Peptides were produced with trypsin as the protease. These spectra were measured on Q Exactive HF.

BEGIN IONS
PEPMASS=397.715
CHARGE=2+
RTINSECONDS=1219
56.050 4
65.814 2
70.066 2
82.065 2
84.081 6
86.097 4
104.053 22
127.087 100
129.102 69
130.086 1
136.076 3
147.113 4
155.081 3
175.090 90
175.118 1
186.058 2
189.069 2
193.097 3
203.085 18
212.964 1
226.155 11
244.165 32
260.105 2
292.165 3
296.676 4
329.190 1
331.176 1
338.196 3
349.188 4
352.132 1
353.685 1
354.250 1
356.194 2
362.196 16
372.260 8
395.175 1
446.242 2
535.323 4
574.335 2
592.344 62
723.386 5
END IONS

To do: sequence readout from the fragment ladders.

Neutral mass 793.415 Da (precursor m/z 397.715, 2+).

From a start of water plus a proton (19.018), the y ions read from the C-terminal end:
y1 147.113: +128.095 = K
y2 244.165: +97.052 = P
y3 372.260: +128.095 = K
y4 535.323: +163.063 = Y
y5 592.344: +57.021 = G
y6 723.386: +131.042 = M
Interval from the last y ion to the full peptide (MH+): 71.04 = A

b series read N-terminus first; origin at a proton (1.007):
b2 203.085: +202.078 = maybe A + M, or D + S, or T + T; order not shown
b3 260.105: +57.020 = G

Calculated mass 793.416 Da; matched peptide AMGYKPK.

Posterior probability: 0.99
Marked peaks:
147.11 → y1
244.17 → y2
372.26 → y3
535.32 → y4
592.34 → y5
296.68 → y5++
723.39 → y6
362.20 → y6++
203.09 → b2
260.11 → b3
129.10 → y1-H2O
130.09 → y1-NH3
226.16 → y2-H2O
354.25 → y3-H2O
353.69 → y6-NH3++
175.09 → a2
189.07 → int(MG)
292.17 → int(YK)
349.19 → int(GYK)
352.13 → int(MGY)
446.24 → int(GYKP)
70.07 → immonium P
84.08 → immonium K-NH3
104.05 → immonium M
136.08 → immonium Y